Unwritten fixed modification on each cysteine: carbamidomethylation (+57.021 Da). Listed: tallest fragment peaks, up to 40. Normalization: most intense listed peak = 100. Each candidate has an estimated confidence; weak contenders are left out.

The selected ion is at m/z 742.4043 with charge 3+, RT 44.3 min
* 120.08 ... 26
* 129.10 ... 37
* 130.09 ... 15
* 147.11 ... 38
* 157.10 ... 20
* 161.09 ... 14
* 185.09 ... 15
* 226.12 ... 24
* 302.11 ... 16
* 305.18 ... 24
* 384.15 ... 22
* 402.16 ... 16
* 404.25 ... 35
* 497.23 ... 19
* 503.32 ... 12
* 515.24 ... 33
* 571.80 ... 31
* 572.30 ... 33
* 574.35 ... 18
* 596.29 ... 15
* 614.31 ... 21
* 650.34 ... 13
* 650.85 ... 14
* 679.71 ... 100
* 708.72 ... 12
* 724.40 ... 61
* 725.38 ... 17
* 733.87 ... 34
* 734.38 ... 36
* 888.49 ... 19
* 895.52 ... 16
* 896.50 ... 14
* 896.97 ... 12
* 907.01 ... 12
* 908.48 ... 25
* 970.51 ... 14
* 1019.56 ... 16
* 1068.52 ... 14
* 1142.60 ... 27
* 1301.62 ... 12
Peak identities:
147.11	y1+
908.48	y8+
1142.60	y10+
571.80	y10++
679.71	y18+++
708.72	y19+++
614.31	b6+
970.51	b9+
129.10	y1-H2O+
130.09	y1-NH3+
733.87	y13-NH3++
596.29	b6-H2O+
724.40	b7-H2O+
725.38	b7-NH3+
650.85	b12-NH3++
161.09	a2+
120.08	F immonium
572.30	y10++ isotope
734.38	y13-NH3++ isotope
Candidate sequences:
* TSPQSIKDLLPHNTVSNFVK (high, 90%)
PTMs: none
Mass error: +2.6 ppm
Backbone bonds with an ion: 7 of 19
Measured neutral mass: 2224.191 Da
Order not fixed by the main ion series: P3-I6, K7-L9, P11-H12, N13-V19

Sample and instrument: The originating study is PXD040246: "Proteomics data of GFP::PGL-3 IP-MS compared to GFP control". The sample was sourced from Caenorhabditis elegans. Recorded for this sample: material: embryos; treatment: heat stress (26 °C); extract: GFP-Trap immunoprecipitation. enzyme=trypsin. MS instrument: Orbitrap Exploris 480 | fragmentation: HCD.